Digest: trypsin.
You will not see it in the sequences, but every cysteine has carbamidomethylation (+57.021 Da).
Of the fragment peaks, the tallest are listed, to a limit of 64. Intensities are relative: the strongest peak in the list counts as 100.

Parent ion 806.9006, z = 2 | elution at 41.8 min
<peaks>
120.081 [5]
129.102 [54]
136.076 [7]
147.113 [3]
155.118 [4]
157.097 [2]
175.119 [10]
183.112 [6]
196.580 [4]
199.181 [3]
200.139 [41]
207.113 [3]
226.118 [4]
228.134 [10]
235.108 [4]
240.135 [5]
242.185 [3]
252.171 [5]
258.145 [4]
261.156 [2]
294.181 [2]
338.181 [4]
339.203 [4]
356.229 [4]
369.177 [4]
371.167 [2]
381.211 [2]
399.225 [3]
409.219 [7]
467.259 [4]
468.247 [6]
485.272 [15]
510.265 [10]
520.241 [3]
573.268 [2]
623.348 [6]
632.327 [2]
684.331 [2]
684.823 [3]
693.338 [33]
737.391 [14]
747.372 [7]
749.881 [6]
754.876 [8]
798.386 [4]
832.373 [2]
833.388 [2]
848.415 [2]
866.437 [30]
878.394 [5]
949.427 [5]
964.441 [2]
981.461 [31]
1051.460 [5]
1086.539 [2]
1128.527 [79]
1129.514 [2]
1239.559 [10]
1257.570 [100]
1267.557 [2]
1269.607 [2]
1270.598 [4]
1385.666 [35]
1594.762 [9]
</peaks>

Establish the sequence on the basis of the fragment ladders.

Neutral mass 1611.787 Da (precursor m/z 806.9006, 2+).

y-ion series, C-terminus onward, starting at 19.018 (water plus a proton):
y1 175.119: +156.101 = R
y2 338.181: +163.062 = Y
y3 409.219: +71.038 = A
y4 510.265: +101.046 = T
y5 623.348: +113.083 = L/I
y6 737.391: +114.043 = N
y7 866.437: +129.046 = E
y8 981.461: +115.024 = D
y9 1128.527: +147.066 = F
y10 1257.570: +129.043 = E
y11 1385.666: +128.096 = K
Whole peptide (MH+) minus the last y ion: 227.13 = a gap, perhaps A + R, or L/I + N, or Q + V

b series, read from the N-terminus, starting from a proton (1.007):
b2 228.134: +227.127 = a gap, perhaps A + R, or L/I + N, or Q + V
b3 356.229: +128.095 = K
b4 485.272: +129.043 = E
b6 747.372: +262.100 = a gap, perhaps D + F, or M + M

So far the sequence reads <227.127>KEFDENLTAYR, with masses in place of the unread parts. L is written for L/I.

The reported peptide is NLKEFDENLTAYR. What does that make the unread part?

Gap 227.127 -> NL (227.127)
Its calculated mass is 1611.789 Da, and the precursor gives 1611.787.

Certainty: 99%
Fragment ions: 120.081 F immonium; 136.076 Y immonium; 175.119 y(1); 200.139 a(2); 207.113 internal AY-CO; 228.134 b(2); 235.108 internal AY; 240.135 internal KE-H2O; 242.185 internal LK; 258.145 internal KE; 338.181 y(2); 339.203 b(3)-NH3; 356.229 b(3); 409.219 y(3); 467.259 b(4)-H2O; 468.247 b(4)-NH3; 485.272 b(4); 510.265 y(4); 520.241 internal KEFD; 623.348 y(5); 684.331 y(11)-H2O++; 684.823 y(11)-NH3++; 693.338 y(11)++; 737.391 y(6); 747.372 b(6); 749.881 y(12)++; 798.386 p-NH3++; 848.415 y(7)-H2O; 866.437 y(7); 964.441 y(8)-NH3; 981.461 y(8); 1128.527 y(9); 1239.559 y(10)-H2O; 1257.570 y(10); 1385.666 y(11)